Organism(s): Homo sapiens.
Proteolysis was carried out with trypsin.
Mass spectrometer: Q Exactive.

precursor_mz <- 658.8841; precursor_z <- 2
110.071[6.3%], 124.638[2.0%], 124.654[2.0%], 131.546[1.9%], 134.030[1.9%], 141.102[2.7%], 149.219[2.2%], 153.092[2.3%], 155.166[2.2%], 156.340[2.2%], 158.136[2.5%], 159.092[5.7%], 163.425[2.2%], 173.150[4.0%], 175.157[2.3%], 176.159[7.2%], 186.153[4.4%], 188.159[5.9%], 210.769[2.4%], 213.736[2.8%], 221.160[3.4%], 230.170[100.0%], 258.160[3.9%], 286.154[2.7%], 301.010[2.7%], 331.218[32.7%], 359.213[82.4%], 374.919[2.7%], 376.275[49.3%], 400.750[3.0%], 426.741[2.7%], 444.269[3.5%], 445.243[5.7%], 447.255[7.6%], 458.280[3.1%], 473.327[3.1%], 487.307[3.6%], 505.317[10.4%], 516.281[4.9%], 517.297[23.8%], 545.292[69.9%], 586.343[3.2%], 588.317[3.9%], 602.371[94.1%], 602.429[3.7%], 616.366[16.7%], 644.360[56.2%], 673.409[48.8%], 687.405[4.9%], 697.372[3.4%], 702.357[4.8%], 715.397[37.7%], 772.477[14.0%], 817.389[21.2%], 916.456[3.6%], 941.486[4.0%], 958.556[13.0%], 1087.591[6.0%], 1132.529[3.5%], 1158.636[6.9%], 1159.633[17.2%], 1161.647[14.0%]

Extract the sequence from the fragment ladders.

With m/z 658.8841 and charge 2+, the precursor has a neutral mass of 1315.754 Da.

y ladder from the C-terminus, baseline water + proton = 19.018:
y1 376.275: +357.257 = K(+229.16)
y2 505.317: +129.042 = E
y3 602.371: +97.054 = P
y4 673.409: +71.038 = A
y5 772.477: +99.068 = V
y6 958.556: +186.079 = W
MH+ - last y ion: 358.20 = E with the terminal +229.16

b ions in order from the N-terminus, measured from a proton (1.007):
b1 359.213: +358.206 = E with the terminal +229.16
b2 545.292: +186.079 = W
b3 644.360: +99.068 = V
b4 715.397: +71.037 = A
b6 941.486: +226.089 = maybe E + P; order not shown
Whole peptide (MH+, less water) minus the last b ion: 357.26 = K(+229.16)

Calculated mass 1315.754 Da; matched peptide [TMT6plex]-EWVAPEK[TMT6plex].

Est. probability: 99%
Marked peaks:
159.092: imm W
230.170: cleaved tag
258.160: WV-CO internal
286.154: WV internal
331.218: a1
359.213: b1
376.275: y1
487.307: y2-H2O
505.317: y2
517.297: a2
545.292: b2
602.371: y3
616.366: a3
644.360: b3
673.409: y4
687.405: a4
715.397: b4
772.477: y5
941.486: b6
958.556: y6